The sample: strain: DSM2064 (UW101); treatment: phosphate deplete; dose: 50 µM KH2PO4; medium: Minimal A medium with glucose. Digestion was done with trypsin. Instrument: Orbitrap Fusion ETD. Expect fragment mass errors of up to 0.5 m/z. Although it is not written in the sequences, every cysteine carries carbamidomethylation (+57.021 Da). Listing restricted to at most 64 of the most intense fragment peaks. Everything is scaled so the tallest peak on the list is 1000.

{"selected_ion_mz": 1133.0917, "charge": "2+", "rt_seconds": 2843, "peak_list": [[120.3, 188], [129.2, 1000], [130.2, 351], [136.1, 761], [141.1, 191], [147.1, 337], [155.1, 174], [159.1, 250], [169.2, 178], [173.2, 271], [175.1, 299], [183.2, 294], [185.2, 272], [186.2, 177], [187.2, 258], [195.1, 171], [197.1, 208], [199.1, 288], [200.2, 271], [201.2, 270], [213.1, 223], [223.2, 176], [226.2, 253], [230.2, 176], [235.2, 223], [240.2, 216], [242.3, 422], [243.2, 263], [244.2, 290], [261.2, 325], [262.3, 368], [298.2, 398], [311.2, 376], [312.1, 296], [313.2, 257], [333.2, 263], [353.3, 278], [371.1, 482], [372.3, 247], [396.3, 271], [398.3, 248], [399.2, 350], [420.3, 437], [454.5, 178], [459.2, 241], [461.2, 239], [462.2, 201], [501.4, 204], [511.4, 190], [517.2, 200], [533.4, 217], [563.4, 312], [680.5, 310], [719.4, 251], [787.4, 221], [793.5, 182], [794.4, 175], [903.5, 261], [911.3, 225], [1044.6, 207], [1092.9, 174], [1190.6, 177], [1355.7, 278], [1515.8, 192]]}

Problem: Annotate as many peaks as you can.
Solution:
147.1 y1 +K
262.3 y2 +D
333.2 y3 +A
420.3 y4 +S
533.4 y5 +I
680.5 y6 +F
793.5 y7 +L
242.3 b2 +LK
371.1 b3 +E
129.2 y1-H2O
244.2 y2-H2O
353.3 b3-H2O
120.3 imm. F
136.1 imm. Y

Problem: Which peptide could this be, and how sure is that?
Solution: LKELQANNPDVSYLFISADK - almost certain